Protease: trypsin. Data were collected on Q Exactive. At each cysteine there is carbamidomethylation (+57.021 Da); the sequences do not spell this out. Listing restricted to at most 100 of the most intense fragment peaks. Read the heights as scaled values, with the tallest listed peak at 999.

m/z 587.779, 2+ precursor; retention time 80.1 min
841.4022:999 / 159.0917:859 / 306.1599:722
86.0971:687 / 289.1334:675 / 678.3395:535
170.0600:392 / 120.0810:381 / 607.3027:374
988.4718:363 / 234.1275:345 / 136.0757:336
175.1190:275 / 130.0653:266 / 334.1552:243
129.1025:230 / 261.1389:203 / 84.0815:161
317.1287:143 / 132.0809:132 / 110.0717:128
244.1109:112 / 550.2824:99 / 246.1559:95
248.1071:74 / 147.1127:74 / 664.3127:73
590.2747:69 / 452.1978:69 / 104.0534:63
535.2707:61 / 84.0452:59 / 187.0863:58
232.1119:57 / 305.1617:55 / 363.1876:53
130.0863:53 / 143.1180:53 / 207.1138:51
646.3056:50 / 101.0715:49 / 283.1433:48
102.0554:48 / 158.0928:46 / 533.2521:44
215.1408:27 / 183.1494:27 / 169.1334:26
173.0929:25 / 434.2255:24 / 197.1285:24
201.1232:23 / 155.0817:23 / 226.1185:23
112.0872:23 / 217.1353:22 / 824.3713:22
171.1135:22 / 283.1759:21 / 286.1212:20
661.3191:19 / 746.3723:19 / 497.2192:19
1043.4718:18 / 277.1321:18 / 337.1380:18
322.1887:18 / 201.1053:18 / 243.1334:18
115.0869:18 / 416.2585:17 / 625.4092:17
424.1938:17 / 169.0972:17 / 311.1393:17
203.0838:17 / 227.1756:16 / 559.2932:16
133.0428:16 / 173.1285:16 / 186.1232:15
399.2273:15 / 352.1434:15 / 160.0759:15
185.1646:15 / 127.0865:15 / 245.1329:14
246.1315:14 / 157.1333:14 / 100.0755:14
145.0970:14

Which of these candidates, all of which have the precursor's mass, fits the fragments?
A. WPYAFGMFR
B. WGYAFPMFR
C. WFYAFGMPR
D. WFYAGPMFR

Choice D, WFYAGPMFR. Matched fragment ions of the b and y series: 3 for A, 5 for B, 7 for C and 9 for D.

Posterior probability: 0.99
Fragment matches:
104.05 Imm-M
112.09 Imm-R-NH3
120.08 Imm-F
127.09 internal-GP-CO
136.08 Imm-Y
155.08 internal-GP
158.09 y(1)-NH3+
159.09 Imm-W
175.12 y(1)+
226.12 internal-AGP
283.14 internal-FY-CO
286.12 internal-GPM
305.16 y(2)-NH3+
306.16 a(2)+
311.14 internal-FY
322.19 y(2)+
334.16 b(2)+
497.22 b(3)+
533.25 y(4)-NH3+
550.28 y(4)+
590.27 y(5)-NH3+
607.30 y(5)+
661.32 y(6)-NH3+
678.34 y(6)+
824.37 y(7)-NH3+
841.40 y(7)+
988.47 y(8)+